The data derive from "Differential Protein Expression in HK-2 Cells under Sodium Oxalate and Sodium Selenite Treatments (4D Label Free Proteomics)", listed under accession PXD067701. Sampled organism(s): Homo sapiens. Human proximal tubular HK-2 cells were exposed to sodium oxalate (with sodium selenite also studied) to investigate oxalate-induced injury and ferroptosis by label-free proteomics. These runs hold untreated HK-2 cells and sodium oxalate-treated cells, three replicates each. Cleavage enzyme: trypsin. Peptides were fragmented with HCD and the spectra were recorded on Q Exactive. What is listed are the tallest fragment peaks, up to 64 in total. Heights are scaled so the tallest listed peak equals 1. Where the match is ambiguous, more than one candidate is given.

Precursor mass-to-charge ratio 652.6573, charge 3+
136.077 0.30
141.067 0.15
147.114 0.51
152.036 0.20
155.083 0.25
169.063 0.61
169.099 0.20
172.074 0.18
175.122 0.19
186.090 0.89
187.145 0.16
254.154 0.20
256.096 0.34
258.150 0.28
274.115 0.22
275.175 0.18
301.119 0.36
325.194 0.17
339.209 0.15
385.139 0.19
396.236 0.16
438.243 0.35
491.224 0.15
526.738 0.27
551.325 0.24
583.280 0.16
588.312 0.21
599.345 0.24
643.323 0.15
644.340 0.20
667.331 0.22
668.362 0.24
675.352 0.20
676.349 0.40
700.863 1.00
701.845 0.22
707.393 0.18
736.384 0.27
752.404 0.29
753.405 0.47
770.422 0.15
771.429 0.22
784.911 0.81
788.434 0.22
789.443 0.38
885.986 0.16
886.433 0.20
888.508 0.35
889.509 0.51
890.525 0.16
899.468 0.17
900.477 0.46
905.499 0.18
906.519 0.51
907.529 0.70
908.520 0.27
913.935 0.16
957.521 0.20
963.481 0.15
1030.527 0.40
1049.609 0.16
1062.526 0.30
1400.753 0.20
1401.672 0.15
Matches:
1) GQSDPAPLQHQMDIYQK, probability 0.99
Mods: none
Elemental formula: C84H130N24O28S
Calculated mass: 1954.9207 Da
Precursor error: +15.0 ppm
Explained intensity: 34%
Cleavages seen: 9 of 16
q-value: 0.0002
Protein: Transketolase (TKT, P29401)
Peptide ends: one end was not made by the enzyme
Matched peaks: 147.114 is y1, 275.175 is y2, 438.243 is y3, 551.325 is y4, 1062.526 is y8, 700.863 is y11++, 736.384 is y12++, 784.911 is y13++, 186.090 is b2, 258.150 is y2-NH3, 643.323 is y10-H2O++, 169.063 is b2-NH3, 256.096 is b3-NH3, 339.209 is internal PLQ, 136.077 is imm. Y